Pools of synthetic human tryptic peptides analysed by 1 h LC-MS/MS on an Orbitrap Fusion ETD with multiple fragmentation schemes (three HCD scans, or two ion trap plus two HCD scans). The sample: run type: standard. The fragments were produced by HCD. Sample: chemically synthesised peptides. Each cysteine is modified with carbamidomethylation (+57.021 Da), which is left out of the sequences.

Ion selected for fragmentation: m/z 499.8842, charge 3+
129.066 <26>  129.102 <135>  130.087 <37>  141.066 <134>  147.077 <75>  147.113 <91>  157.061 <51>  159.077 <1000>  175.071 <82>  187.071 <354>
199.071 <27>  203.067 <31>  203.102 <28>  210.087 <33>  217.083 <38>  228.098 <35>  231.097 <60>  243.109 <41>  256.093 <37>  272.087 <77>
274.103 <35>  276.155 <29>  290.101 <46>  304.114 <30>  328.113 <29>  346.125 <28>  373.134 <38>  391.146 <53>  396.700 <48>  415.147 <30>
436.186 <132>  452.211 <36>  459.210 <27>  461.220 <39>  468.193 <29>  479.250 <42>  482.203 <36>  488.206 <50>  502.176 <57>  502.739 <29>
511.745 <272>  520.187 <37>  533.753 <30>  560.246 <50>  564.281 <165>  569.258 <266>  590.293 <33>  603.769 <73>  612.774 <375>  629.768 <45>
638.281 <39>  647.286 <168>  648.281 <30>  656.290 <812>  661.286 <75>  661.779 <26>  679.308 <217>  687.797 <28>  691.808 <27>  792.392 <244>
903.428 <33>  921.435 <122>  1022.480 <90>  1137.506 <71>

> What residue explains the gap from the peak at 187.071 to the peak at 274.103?
Peak-to-peak difference 87.032; matches serine (S), residue mass 87.032.

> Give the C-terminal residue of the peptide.
It is lysine (K).

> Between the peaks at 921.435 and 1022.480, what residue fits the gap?
A residue mass of 101.048, that of threonine (T), matches the observed gap of 101.045.

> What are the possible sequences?
DASSDTELDKCEK (very strong)

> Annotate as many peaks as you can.
y1-H2O (129.10), y1-NH3 (130.09), int. SS-CO (147.08), y1 (147.11), int. SS-H2O (157.06), a2 (159.08), int. SS (175.07), b2 (187.07), int. DT-H2O (199.07), int. SD (203.07), int. TE-CO (203.10), int. DT (217.08), int. TE (231.10), b3-H2O (256.09), b3 (274.10), y2 (276.16), int. SDT (304.11), int. DTE-H2O (328.11), int. DTE (346.13), int. SSDT (391.15), y6++ (396.70), y3 (436.19), y7-H2O++ (452.21), int. DTEL (459.21), y7++ (461.22), y8-H2O++ (502.74), y8++ (511.75), y4 (564.28), y9++ (569.26), y10-H2O++ (603.77), y10++ (612.77), y11-H2O++ (647.29), y11++ (656.29), y5 (679.31), y12++ (691.81), y6 (792.39), y7-H2O (903.43), y7 (921.44), y8 (1022.48), y9 (1137.51)

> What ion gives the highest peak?
m/z 159.077, ion a2, the first 2 residues (DA), charge 1+, minus CO.

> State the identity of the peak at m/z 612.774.
m/z 612.774 is y10++: the last 10 residues (SDTELDKCEK), charge 2+.